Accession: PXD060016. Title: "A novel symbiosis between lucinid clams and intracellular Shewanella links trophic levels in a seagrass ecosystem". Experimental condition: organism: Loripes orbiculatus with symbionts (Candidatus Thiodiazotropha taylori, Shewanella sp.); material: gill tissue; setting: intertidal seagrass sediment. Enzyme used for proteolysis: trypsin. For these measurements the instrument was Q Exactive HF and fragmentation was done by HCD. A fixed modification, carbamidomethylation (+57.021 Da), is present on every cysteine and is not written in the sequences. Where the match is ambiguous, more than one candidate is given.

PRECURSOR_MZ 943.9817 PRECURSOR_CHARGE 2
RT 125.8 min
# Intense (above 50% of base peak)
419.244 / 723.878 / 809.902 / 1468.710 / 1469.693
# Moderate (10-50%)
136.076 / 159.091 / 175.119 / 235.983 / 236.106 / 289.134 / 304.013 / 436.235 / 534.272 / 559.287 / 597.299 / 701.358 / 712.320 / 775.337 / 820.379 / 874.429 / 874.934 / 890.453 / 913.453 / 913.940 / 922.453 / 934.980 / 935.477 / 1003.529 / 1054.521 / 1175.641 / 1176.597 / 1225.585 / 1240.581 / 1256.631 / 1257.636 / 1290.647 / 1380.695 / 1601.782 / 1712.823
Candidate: [+26.0157]-LEGDRDATLGWIDIMR (80%)
Measured neutral mass: 1885.949 Da
Interpreted peaks: {"y1": 175.119, "y3": 419.244, "y4": 534.272, "y7": 890.453, "y8": 1003.529, "y10": 1175.641, "y11": 1290.647, "y12^2+": 723.878, "y14^2+": 809.902, "y15^2+": 874.429, "b5": 597.299, "b6": 712.320, "b10": 1054.521, "b11": 1240.581, "b13": 1468.710, "b15": 1712.823, "y2-NH3": 289.134, "y14-NH3": 1601.782, "parent-H2O^2+": 934.980, "parent-NH3^2+": 935.477, "imm(W)": 159.091, "y15^2+ 13C": 874.934}